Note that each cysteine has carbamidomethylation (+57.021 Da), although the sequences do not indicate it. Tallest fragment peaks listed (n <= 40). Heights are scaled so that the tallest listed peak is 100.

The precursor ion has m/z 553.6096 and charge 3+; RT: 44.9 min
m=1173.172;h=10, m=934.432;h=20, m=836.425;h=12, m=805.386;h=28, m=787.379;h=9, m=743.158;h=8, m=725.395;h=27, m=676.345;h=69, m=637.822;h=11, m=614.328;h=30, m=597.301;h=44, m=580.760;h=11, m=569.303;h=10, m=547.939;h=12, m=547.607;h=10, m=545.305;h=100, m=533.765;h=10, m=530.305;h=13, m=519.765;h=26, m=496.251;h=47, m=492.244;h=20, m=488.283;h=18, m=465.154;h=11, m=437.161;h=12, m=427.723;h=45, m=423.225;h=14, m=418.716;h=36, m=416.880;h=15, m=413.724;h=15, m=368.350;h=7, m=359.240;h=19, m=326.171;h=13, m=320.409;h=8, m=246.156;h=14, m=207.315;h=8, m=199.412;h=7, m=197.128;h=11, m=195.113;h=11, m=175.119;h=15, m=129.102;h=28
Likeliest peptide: (pyro)-QLRDTKEEMGELAR
Reliability: 0.99
PTMs: cyclisation to pyroglutamate on the N-terminus
Elemental formula: C68H115N21O25S
Theoretical neutral mass: 1657.8094 Da
Precursor mass error: -1.4 ppm
Matched intensity: 68%
Bond coverage: 10 of 13
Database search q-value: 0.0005
Source protein: Unconventional myosin-XVIIIa (MYO18A, Q92614)
Precursor neutral mass: 1657.807 Da
Residues the ladder does not order: Q1-D4
Peak assignments:
175.12  y1
197.13  a2
246.16  y2
359.24  y3
418.72  b7-H2O++
427.72  b7++
488.28  y4
492.24  b8++
496.25  b4
545.31  y5
547.61  parent-H2O+++
547.94  parent-NH3+++
569.30  a5
597.30  b5
676.35  y6
725.40  b6
787.38  y7-H2O
805.39  y7
836.43  b7-H2O
934.43  y8

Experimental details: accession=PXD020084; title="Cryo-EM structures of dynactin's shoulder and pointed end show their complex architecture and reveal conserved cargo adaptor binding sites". Organism: Homo sapiens. Digestion: trypsin. MS used: Orbitrap Fusion Lumos.